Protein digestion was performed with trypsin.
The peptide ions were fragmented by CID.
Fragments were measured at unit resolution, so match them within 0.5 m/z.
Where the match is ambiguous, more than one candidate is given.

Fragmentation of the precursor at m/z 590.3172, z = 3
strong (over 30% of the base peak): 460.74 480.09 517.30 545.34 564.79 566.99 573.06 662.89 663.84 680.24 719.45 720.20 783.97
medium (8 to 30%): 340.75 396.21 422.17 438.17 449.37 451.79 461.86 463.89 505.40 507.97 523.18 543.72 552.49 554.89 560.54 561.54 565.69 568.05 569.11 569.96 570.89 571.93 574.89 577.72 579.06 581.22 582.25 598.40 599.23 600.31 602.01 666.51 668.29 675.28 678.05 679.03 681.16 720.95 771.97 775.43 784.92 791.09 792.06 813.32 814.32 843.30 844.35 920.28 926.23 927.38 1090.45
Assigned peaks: y5^2+ (340.75); y6^2+ (422.17); y3 (438.17); b8^2+ (463.89); b9^2+ (545.34); y4 (566.99); b10^2+ (602.01); b11^2+ (666.51); y5 (680.24); y5 iso1 (681.16); y12^2+ (771.97); b7 (813.32); y6 (843.30); y6 iso1 (844.35); b8 (926.23); b8 iso1 (927.38)
Peptide call: LLETIDQLYLEYAK(cam)
Probability correct: 20%
Also possible: LLETIDQLYLE(cam)YAK, 10%
Measured neutral mass: 1767.930 Da